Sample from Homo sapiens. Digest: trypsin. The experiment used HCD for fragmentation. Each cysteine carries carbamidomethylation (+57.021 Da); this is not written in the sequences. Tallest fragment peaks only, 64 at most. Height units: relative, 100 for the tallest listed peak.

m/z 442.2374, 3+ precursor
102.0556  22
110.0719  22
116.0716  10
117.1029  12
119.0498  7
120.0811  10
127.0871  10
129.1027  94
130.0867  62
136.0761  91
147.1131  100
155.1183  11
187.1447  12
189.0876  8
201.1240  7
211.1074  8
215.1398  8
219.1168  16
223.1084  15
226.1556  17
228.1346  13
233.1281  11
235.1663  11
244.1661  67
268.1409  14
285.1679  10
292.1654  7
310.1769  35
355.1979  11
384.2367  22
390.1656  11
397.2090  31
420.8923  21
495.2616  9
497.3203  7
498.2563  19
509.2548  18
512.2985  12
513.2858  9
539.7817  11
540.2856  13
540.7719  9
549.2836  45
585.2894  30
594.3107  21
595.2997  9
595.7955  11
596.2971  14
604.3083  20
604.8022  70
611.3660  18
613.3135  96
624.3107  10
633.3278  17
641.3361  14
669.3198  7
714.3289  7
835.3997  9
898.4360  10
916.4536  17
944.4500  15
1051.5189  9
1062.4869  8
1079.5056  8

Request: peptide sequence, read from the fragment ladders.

For the precursor at m/z 442.2374 in charge state 3+, the neutral mass is 1323.690 Da.

For the y series, read from the C-terminus and start from water plus a proton (19.018):
y1 147.1131: +128.0953 = K
y2 310.1769: +163.0638 = Y
y3 397.2090: +87.0321 = S
y4 498.2563: +101.0473 = T
y5 585.2894: +87.0331 = S
y6 714.3289: +129.0395 = E
Taking the last y ion from MH+ leaves 610.37 = a gap, not read here

b ladder from the N-terminus, baseline proton = 1.007:
b2 228.1346: +227.1273 = tentatively A + R, or L/I + N, or Q + V, order unknown
b3 384.2367: +156.1021 = R
b4 497.3203: +113.0836 = L/I
b5 611.3660: +114.0457 = N

Combined: [227.1273 Da]RLNESTSYK. These steps give only the mass of each gap. Read L as L or I.

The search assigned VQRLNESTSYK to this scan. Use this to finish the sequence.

VQ weighs 227.127, for the gap of 227.1273.
Calculated mass 1323.678 Da; observed 1323.690 Da.

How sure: confident, 99%
Identified fragments:
y1 147.1131
y2 310.1769
y3 397.2090
y4 498.2563
y5 585.2894
y6 714.3289
y9^2 549.2836
y10^2 613.3135
b2 228.1346
b3 384.2367
b4 497.3203
b5 611.3660
y1-H2O 129.1027
y1-NH3 130.0867
y2-H2O 292.1654
y9-NH3^2 540.7719
y10-H2O^2 604.3083
y10-NH3^2 604.8022
b2-NH3 211.1074
int(ST) 189.0876
int(QR) 285.1679
int(QRLN) 512.2985
imm. E 102.0556
imm. Y 136.0761